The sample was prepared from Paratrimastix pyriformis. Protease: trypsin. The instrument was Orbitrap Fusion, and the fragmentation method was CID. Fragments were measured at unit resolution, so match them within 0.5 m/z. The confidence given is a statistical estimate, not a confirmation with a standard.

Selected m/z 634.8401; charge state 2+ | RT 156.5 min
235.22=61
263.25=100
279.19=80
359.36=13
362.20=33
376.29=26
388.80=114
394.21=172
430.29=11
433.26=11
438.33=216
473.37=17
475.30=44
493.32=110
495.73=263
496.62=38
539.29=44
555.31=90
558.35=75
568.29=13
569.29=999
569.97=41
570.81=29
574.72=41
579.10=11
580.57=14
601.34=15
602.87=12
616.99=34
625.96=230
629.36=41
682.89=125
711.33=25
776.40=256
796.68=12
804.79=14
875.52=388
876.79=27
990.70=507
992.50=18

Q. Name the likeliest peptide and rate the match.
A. [TMT6plex]-EAQAFVDFL (99%)

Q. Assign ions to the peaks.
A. 279.19 = y2, 376.29 = y3-H2O, 394.21 = y3, 430.29 = b2, 475.30 = y4-H2O, 493.32 = y4, 558.35 = b3, 625.96 = precursor-H2O++, 629.36 = b4, 711.33 = y6, 776.40 = b5, 875.52 = b6, 990.70 = b7

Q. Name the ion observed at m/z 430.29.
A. Identity of m/z 430.29: b2 - the first 2 residues (EA), charge 1+.

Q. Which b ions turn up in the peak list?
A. b2, b3, b4, b5, b6 and b7.

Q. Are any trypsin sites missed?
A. Zero missed sites.

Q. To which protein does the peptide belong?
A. protein disulfide-isomerase (PAPYR_5846, A0ABQ8UI21), residues 235 to 243.